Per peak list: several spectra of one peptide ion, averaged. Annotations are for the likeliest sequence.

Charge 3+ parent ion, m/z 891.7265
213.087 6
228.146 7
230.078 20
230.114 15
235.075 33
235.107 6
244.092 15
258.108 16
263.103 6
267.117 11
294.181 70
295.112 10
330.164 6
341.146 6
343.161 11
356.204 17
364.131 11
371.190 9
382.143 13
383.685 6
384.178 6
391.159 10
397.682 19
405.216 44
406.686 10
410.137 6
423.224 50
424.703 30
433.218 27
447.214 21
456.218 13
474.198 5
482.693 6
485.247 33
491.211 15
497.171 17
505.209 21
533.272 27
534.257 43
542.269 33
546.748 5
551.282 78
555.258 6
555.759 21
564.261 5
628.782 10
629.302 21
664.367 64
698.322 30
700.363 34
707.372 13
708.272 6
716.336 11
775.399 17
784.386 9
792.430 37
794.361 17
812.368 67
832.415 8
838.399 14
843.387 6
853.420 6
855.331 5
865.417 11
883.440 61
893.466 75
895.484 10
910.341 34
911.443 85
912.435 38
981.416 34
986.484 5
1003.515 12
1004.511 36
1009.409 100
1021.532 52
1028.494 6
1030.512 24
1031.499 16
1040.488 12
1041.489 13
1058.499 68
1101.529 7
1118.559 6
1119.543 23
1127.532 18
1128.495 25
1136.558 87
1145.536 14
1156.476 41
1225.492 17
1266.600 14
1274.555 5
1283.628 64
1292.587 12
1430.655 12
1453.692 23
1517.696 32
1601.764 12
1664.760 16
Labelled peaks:
228.146 b2
230.114 internal QT
235.075 internal SM[Oxidation]
235.107 internal FS
244.092 internal DQ
258.108 internal QE
263.103 internal FD
267.117 internal M[Oxidation]F-CO
294.181 y2
295.112 internal M[Oxidation]F
356.204 b4
364.131 internal FSM[Oxidation]-H2O
371.190 internal IQE
382.143 internal FSM[Oxidation]
391.159 internal FDQ
405.216 y3-H2O
406.686 b9-H3PO4++
410.137 internal M[Oxidation]FD
423.224 y3
456.218 b10-H3PO4++
485.247 b5
497.171 internal SM[Oxidation]FD
505.209 b10++
533.272 y4-H2O
534.257 y4-NH3
542.269 b6
551.282 y4
629.302 b7
664.367 y5
698.322 b8-H3PO4
775.399 y6-NH3
792.430 y6
812.368 b9-H3PO4
893.466 y7
910.341 b9
981.416 a10
1003.515 y8-H2O
1004.511 y8-NH3
1009.409 b10
1021.532 y8
1058.499 b11-H3PO4
1128.495 a11
1136.558 y9
1145.536 b12-H3PO4
1156.476 b11
1225.492 b12-H2O
1266.600 y10-NH3
1283.628 y10
1430.655 y11
1453.692 y12-CH4SO
1517.696 y12
1664.760 y13
Likeliest peptide: RAGAEGSS[Phospho]NVFSM[Oxidation]FDQTQIQEFK [80%]; or RAGAEGS[Phospho]SNVFSM[Oxidation]FDQTQIQEFK [15%]
Protein: Myosin regulatory light chain 11 (Myl11, P97457)
Location: 9-31
Taxon: Mus musculus

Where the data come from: Organism: Mus musculus. Peptide fragmentation: HCD.